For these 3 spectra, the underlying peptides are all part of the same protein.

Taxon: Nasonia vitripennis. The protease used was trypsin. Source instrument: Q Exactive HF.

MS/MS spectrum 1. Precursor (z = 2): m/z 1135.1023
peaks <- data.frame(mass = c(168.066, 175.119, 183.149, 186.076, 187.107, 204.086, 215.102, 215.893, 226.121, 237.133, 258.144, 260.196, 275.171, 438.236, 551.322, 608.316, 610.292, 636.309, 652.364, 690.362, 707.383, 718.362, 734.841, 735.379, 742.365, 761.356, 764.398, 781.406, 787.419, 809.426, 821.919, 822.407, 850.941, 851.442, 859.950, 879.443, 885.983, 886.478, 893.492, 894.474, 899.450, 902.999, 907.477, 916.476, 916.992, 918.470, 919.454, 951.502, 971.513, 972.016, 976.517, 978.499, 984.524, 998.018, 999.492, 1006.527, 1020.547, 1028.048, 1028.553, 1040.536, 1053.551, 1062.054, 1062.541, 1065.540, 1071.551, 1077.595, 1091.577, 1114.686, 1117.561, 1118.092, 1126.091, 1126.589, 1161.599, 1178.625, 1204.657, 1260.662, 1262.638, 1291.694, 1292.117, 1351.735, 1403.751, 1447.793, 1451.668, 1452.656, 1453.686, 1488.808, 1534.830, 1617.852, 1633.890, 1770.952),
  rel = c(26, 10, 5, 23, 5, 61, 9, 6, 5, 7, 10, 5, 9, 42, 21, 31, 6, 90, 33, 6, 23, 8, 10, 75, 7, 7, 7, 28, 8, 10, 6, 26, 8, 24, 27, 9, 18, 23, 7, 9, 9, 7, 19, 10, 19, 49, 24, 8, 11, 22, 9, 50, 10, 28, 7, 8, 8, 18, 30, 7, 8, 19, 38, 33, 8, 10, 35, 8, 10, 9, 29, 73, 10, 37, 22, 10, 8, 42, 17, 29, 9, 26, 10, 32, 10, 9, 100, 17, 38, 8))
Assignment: DVIGNHVSGVILFHETLYQK (confidence 99%)
What each peak is: a2 187.107; b2 215.102; internal HV 237.133; y2-NH3 258.144; y2 275.171; y3 438.236; y4 551.322; a6 608.316; b6 636.309; y5 652.364; a7 707.383; b7-NH3 718.362; b7 735.379; y6 781.406; b15++ 809.426; b8 822.407; b16-H2O++ 850.941; b16-NH3++ 851.442; b16++ 859.950; b9 879.443; y15++ 885.983; y15++ isotope 886.478; b17-H2O++ 907.477; b17++ 916.476; y7 918.470; y17++ 971.513; y17++ isotope 972.016; b10 978.499; b18++ 998.018; y18++ 1028.048; y18++ isotope 1028.553; b19-NH3++ 1053.551; b19++ 1062.054; y8 1065.540; y19++ 1077.595; b11 1091.577; prec-H2O++ 1126.091; prec-NH3++ 1126.589; y9-NH3 1161.599; y9 1178.625; b12 1204.657; y10 1291.694; b13 1351.735; y12 1447.793; b14 1488.808; y13 1534.830; b15 1617.852; y14 1633.890; y15 1770.952

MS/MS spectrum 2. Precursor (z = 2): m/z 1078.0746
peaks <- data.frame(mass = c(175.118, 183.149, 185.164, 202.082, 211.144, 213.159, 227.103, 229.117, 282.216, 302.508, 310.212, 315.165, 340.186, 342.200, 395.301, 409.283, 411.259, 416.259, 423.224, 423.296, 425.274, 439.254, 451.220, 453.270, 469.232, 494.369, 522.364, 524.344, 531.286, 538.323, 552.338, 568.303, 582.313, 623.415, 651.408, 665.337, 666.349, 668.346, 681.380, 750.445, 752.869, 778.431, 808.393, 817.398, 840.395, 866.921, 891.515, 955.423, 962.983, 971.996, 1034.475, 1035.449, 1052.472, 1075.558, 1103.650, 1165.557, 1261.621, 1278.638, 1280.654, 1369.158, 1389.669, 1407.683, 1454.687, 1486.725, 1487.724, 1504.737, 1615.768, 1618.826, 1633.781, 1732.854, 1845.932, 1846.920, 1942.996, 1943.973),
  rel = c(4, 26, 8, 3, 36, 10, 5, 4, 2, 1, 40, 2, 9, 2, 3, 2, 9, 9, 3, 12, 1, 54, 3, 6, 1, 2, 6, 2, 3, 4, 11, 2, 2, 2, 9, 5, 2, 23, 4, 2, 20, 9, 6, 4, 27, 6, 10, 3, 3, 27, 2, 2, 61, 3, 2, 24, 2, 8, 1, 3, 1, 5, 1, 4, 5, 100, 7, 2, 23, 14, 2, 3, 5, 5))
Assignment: IVPIVEPEILPDGDHDLQR (confidence 99%)
What each peak is: y1 175.118; internal PI-CO 183.149; a2 185.164; internal PI 211.144; b2 213.159; internal EP 227.103; internal VE 229.117; a3 282.216; b3 310.212; internal PEI 340.186; internal IVE 342.200; a4 395.301; internal VPIV 409.283; y3 416.259; b4 423.296; internal PIVE 439.254; internal PEIL 453.270; internal EPEI 469.232; a5 494.369; b5 522.364; y4 531.286; a6 623.415; b6 651.408; y5 668.346; y13++ 752.869; y14-H2O++ 808.393; y14++ 817.398; y7 840.395; y15++ 866.921; y8 955.423; y17-H2O++ 962.983; y17++ 971.996; y9-NH3 1035.449; y9 1052.472; y10 1165.557; y11-NH3 1261.621; y11 1278.638; y12-H2O 1389.669; y12 1407.683; y13-H2O 1486.725; y13-H2O isotope 1487.724; y13 1504.737; y14-H2O 1615.768; y14 1633.781; y15 1732.854; y16 1845.932; y16 isotope 1846.920; y17 1942.996

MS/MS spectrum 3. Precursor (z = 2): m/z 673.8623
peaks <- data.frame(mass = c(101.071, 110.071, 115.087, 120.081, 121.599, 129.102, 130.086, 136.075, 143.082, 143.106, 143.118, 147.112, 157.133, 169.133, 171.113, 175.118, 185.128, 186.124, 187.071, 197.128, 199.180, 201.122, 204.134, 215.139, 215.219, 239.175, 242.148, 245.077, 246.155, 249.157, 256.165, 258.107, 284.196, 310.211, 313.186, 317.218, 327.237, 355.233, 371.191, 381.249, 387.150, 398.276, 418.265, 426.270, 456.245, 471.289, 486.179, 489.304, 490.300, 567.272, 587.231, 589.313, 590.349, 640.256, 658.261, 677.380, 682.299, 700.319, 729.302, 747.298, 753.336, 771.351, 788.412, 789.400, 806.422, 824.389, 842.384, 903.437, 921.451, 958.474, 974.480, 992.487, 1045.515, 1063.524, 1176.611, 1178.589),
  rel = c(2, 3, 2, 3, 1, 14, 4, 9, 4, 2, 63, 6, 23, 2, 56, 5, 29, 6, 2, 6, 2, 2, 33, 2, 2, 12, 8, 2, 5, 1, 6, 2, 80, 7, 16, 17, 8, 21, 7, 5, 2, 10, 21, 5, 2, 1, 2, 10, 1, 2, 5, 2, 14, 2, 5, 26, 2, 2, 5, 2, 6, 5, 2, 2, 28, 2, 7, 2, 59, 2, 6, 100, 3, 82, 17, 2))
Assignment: GILAADESTATIGK (confidence 99%)
What each peak is: internal AA-CO 115.087; y1-H2O 129.102; y1-NH3 130.086; internal AA 143.082; a2 143.118; y1 147.112; internal LA-CO 157.133; b2 171.113; internal LA 185.128; y2-H2O 186.124; internal AD 187.071; internal TI-H2O 197.128; y2 204.134; internal TI 215.139; internal DE 245.077; internal LAA 256.165; internal AAD 258.107; b3 284.196; y3 317.218; a4 327.237; b4 355.233; internal LAAD 371.191; internal AADE 387.150; a5 398.276; y4 418.265; b5 426.270; y5-H2O 471.289; y5 489.304; y6 590.349; y7 677.380; y8-H2O 788.412; y8-NH3 789.400; y8 806.422; y9-H2O 903.437; y9 921.451; y10-H2O 974.480; y10 992.487; y11-H2O 1045.515; y11 1063.524; y12 1176.611

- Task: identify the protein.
  Fructose-bisphosphate aldolase (100118253, A0A7M7Q3V4).

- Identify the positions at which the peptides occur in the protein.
  GILAADESTATIGK (30-43), DVIGNHVSGVILFHETLYQK (70-89), IVPIVEPEILPDGDHDLQR (185-203).

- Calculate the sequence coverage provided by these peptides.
  53/366 residues (14%).